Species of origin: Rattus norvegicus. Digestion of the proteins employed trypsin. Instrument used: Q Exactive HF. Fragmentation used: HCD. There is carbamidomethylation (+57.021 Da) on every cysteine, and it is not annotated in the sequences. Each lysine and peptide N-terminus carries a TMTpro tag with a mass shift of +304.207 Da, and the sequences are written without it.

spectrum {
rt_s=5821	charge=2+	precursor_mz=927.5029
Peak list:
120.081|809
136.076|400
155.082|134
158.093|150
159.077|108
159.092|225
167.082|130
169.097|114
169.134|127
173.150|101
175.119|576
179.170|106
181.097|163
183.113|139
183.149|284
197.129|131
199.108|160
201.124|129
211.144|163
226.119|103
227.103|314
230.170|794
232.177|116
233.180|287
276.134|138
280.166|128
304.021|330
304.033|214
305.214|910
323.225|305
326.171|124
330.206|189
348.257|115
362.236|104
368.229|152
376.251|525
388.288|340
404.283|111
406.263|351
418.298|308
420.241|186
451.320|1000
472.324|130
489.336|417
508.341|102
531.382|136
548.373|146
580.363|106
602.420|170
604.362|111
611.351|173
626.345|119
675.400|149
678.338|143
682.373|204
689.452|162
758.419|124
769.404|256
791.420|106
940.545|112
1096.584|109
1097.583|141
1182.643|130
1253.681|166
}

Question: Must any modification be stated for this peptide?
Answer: None.

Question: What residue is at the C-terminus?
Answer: Lysine (K)

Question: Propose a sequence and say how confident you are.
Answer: TFESLVDFCK
Confidence in the match: near certain, 99%
Next best: n/a

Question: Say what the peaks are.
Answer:
120.081,Imm-F
305.214,intact tag
406.263,b(1)
451.320,y(1)
611.351,y(2)
682.373,b(3)
758.419,y(3)
769.404,b(4)
1096.584,b(7)
1097.583,b(7) isotope

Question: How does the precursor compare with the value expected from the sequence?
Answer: Expected m/z 927.5018; deviation +1.2 ppm.

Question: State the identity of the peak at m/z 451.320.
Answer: Peak at m/z 451.320, assigned y(1): the last residue (K), charge 1+.

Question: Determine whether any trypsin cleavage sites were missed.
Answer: Zero missed sites.